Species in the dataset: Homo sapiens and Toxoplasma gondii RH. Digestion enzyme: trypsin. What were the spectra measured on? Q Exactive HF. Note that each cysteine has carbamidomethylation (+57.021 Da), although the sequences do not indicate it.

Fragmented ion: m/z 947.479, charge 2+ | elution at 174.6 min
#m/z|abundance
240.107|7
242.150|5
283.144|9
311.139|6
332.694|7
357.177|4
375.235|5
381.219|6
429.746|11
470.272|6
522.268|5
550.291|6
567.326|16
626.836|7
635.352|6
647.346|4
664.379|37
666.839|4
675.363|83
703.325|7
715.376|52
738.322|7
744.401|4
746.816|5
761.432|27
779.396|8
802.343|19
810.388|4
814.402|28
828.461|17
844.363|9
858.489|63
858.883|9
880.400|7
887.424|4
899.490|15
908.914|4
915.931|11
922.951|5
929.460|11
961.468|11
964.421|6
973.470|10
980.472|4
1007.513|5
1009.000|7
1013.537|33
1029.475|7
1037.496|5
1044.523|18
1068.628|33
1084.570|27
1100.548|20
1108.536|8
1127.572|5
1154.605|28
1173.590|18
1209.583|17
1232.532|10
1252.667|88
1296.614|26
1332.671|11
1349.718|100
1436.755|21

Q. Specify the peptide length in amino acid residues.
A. 17 residues long.

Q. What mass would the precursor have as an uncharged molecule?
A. Subtract 1.00728 from the m/z and multiply the result by 2: 1892.943 Da.

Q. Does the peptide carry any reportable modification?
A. No, there is none to report.

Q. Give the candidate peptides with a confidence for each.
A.
- FYFSPPAANALPQDSLR - 0.99

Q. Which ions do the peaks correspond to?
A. 375.235 is y3, 715.376 is y6, 828.461 is y7, 899.490 is y8, 1013.537 is y9, 1084.570 is y10, 1252.667 is y12, 626.836 is y12 2+, 1349.718 is y13, 675.363 is y13 2+, 1436.755 is y14, 311.139 is b2, 810.388 is b7, 283.144 is a2, 522.268 is int. PPAANA

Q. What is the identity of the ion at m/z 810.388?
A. At m/z 810.388 the ion is b7, which denotes the first 7 residues (FYFSPPA), charge 1+.

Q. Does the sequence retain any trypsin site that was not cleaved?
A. Zero missed sites.